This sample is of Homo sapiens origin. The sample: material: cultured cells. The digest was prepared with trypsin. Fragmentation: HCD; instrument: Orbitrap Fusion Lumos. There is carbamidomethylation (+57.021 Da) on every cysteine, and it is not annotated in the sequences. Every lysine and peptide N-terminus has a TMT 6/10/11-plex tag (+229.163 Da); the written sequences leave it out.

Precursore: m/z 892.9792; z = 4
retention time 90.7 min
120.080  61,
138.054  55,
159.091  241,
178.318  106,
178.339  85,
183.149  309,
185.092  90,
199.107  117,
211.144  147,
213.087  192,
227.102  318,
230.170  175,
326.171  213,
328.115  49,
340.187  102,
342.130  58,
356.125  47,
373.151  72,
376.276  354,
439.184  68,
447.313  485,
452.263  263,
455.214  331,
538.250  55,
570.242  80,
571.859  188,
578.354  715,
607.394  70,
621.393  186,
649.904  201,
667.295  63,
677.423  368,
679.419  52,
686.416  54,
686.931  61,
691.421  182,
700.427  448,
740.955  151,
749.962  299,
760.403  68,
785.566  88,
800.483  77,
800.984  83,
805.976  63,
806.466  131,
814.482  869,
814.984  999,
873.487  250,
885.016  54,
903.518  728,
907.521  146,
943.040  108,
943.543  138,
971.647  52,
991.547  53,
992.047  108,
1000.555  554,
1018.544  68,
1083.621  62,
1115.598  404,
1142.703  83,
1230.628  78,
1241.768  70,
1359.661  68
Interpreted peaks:
m/z 376.276: y1
m/z 447.313: y2
m/z 578.354: y3
m/z 677.423: y4
m/z 806.466: y5
m/z 903.518: y6
m/z 452.263: y6++
m/z 1018.544: y7
m/z 1115.598: y8
m/z 1230.628: y9
m/z 1359.661: y10
m/z 785.566: b3
m/z 971.647: b4
m/z 1142.703: b6
m/z 571.859: b6++
m/z 1241.768: b7
m/z 621.393: b7++
m/z 649.904: b8++
m/z 700.427: b9++
m/z 749.962: b10++
m/z 814.482: b11++
m/z 907.521: b12++
m/z 943.040: b13++
m/z 1000.555: b14++
m/z 691.421: b9-H2O++
m/z 740.955: b10-H2O++
m/z 805.976: b11-NH3++
m/z 991.547: b14-H2O++
m/z 992.047: b14-NH3++
m/z 183.149: internal PI-CO
m/z 185.092: internal DP-CO
m/z 199.107: internal PE-CO
m/z 211.144: internal PI
m/z 213.087: internal DP
m/z 227.102: internal PE
m/z 326.171: internal DPI
m/z 328.115: internal DPD
m/z 340.187: internal PIE
m/z 342.130: internal EDP
m/z 373.151: internal WAD
m/z 439.184: internal PDPE
m/z 455.214: internal DPIE
m/z 538.250: internal PDPEV
m/z 667.295: internal PIEDPD
m/z 159.091: imm W
m/z 230.170: cleaved tag
m/z 814.984: b11++ M+1
m/z 943.543: b13++ M+1
Putative peptide: VKVWGNVGTVEWADPIEDPDPEVMAK
Chance of being right: 99%
Molecular formula: C154[13C]12H257N34[15N]3O47S | Theoretical neutral mass: 3567.8892 Da | Mass error: -0.4 ppm | Share of listed intensity explained: 90% | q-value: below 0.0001 | Protein: Heterogeneous nuclear ribonucleoprotein Q (SYNCRIP, O60506) | Residues: 311-336 | Organism: Homo sapiens | Neutral mass: 3567.888 Da